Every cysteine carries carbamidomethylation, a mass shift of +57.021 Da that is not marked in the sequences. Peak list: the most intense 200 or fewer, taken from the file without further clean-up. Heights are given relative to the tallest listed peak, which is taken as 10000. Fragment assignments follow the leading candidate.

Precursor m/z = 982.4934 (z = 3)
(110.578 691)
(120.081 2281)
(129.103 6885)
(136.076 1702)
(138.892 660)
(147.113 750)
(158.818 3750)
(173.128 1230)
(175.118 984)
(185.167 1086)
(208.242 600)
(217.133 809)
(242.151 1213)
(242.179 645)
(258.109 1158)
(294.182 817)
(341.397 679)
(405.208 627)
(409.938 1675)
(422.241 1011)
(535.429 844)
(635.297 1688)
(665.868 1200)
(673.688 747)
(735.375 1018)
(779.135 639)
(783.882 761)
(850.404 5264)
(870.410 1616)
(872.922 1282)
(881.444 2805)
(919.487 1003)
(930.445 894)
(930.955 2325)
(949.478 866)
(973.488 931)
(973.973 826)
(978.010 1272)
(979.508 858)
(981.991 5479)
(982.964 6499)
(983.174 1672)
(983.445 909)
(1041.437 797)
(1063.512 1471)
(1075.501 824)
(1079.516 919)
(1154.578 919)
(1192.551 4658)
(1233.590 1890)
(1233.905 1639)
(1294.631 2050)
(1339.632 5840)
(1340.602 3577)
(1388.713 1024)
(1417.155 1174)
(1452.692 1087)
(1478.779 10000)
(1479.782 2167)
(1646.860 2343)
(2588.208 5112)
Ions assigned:
Imm-F 120.081
y1-H2O 129.103
Imm-Y 136.076
y1 147.113
y2 294.182
y3-NH3 405.208
y3 422.241
y6 735.375
y7 850.404
y14-H2O 2+ 872.922
y8 949.478
y9 1063.512
b21-NH3 2+ 1154.578
y10 1192.551
y11 1339.632
y12 1452.692
Proposed sequence: ALKLPSTGEGTQFYLFENVDNAQQFK
How sure: probable, 90%
Alternatives: n/a
Mods: none; Molecular formula: C134H201N33O42; Precursor mass error: -0.8 ppm; Matched intensity: 31%; Bonds covered: 10 of 25; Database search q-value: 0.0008; From protein: Heme oxygenase 2 (HMOX2, P30519); Location: 174-199; Precursor neutral mass: 2944.458 Da

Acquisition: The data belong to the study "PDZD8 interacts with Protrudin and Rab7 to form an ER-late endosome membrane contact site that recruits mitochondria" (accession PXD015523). The specimen is from Homo sapiens. Sample conditions: strain: HCT116; material: cells; treatment: DSP crosslinking; extract: immunoprecipitation, on-bead tryptic digest. The digestion used trypsin. The spectra were recorded on Q Exactive Plus. The peak lists were processed by MaxQuant, which moves fragments of known charge to their 1+ m/z.